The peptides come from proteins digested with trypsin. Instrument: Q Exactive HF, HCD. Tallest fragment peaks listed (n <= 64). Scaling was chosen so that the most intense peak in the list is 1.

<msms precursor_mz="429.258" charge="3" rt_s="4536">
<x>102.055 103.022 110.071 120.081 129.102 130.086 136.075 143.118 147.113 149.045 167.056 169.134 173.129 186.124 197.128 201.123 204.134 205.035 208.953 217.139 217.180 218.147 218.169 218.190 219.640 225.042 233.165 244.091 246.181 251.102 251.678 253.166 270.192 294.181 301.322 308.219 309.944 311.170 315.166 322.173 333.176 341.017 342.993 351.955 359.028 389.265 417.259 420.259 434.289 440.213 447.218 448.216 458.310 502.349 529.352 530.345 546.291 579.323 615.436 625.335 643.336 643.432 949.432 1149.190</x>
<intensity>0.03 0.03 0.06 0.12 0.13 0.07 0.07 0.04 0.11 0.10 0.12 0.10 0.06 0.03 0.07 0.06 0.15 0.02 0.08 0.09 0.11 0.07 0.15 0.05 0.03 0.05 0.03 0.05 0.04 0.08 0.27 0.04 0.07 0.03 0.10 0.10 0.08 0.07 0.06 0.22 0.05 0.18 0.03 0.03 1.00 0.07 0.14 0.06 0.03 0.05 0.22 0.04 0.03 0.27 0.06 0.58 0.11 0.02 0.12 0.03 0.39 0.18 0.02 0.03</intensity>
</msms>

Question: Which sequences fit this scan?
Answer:
1. LRFILPVNEGK (confidence 0.99)

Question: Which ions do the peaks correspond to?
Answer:
- b4, 530.35
- y6, 643.34
- a4, 502.35
- y6^2, 322.17
- y4, 447.22
- b5, 643.43
- y2, 204.13
- b3, 417.26
- y1-H2O, 129.10
- a5, 615.44
- imm F, 120.08
- y1, 147.11
- y5, 546.29
- internal PVN, 311.17
- a3, 389.27
- b2, 270.19
- y1-NH3, 130.09
- y3-H2O, 315.17
- internal PVNE, 440.21
- y3, 333.18
- b2-NH3, 253.17
- y6-H2O, 625.34
- y2-H2O, 186.12
- imm E, 102.06

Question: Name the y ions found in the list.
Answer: y1, y2, y3, y4, y5 and y6.

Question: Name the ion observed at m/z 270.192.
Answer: m/z: 270.192 | Ion: b2 | Description: the first 2 residues (LR), charge 1+

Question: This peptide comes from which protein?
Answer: Ribosome maturation protein SBDS (Sbds, P70122), residues 174 to 184.

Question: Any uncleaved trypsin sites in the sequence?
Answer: 1 missed: after R2.